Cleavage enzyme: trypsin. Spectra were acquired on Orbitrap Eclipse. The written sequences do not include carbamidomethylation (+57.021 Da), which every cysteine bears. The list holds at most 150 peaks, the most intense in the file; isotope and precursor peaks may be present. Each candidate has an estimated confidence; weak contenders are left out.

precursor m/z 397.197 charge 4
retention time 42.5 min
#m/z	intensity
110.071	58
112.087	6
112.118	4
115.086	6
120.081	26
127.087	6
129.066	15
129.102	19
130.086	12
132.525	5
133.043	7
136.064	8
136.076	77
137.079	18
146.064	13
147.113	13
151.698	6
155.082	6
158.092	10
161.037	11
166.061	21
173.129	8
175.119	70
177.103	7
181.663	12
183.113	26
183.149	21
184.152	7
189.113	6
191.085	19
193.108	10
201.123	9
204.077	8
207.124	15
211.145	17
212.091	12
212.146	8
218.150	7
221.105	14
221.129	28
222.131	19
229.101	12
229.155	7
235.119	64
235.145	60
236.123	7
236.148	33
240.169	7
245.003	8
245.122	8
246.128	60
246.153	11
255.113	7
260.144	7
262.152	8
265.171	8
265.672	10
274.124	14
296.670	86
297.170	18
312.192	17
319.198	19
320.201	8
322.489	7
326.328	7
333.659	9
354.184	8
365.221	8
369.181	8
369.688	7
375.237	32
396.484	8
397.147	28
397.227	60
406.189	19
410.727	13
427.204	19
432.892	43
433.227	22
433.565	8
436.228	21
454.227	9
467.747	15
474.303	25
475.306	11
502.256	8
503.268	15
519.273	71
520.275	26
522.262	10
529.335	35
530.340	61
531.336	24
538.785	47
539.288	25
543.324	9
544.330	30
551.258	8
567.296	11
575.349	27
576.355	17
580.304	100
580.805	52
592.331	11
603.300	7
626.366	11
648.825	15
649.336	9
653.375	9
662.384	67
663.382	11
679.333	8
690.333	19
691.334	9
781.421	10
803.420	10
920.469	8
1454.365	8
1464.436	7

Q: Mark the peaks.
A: 175.119 (y(1) +R), 592.331 (y(4) +FNR), 296.670 (y(4)^2), 354.184 (y(5)^2 +D), 410.727 (y(6)^2 +L), 467.747 (y(7)^2 +N), 503.268 (y(8)^2 +A), 538.785 (y(9)^2 +A), 454.227 (y(11)^3 +HM(ox)), 129.066 (b(2) +GA), 158.092 (y(1)-NH3), 690.333 (y(5)-NH3), 803.420 (y(6)-NH3), 603.300 (y(10)-H2O^2), 110.071 (imm. H), 112.087 (imm. R-NH3), 120.081 (imm. F), 297.170 (y(4)^2+i), 539.288 (y(9)^2+i), 691.334 (y(5)-NH3+i)

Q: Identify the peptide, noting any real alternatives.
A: GAPHM(ox)AANLDFNRR, 99%